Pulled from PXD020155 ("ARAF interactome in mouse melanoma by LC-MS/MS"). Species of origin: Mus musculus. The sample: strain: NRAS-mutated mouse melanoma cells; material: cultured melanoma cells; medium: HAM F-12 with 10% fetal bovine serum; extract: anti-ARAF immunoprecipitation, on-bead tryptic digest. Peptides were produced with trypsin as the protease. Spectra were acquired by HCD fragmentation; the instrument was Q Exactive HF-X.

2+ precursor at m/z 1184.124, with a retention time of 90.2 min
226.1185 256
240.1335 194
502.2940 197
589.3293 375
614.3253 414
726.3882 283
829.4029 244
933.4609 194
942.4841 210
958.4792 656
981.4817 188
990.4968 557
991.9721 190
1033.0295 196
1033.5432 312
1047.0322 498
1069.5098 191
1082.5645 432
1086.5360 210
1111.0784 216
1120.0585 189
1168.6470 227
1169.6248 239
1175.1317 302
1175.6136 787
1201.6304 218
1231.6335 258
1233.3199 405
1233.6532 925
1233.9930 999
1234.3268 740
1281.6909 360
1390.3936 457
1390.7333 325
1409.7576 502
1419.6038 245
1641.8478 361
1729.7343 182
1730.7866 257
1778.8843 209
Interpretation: [-17.0265]-QMLGERLFPLIQTMHSNLAGK, probability 99%
Molecular formula: C105H171N29O29S2
Intensity explained: 46%
From protein: Polyadenylate-binding protein (Pabpc4, Q6PHQ9)
Position in protein: 585-605
Precursor neutral mass: 2366.233 Da
Stretches of unproven order: Q1-F8, P9-I11, T13-M14
Fragment matches: 502.2940: y5, 589.3293: y6, 726.3882: y7, 933.4609: b16(2+), 958.4792: b8, 981.4817: b17-18(2+), 990.4968: b17(2+), 1047.0322: b18(2+), 1069.5098: y10-17, 1082.5645: b19(2+), 1086.5360: y10, 1111.0784: b20(2+), 1175.1317: precursor-18(2+), 1175.6136: precursor-17(2+), 1281.6909: b11, 1409.7576: b12, 1641.8478: b14, 1778.8843: b15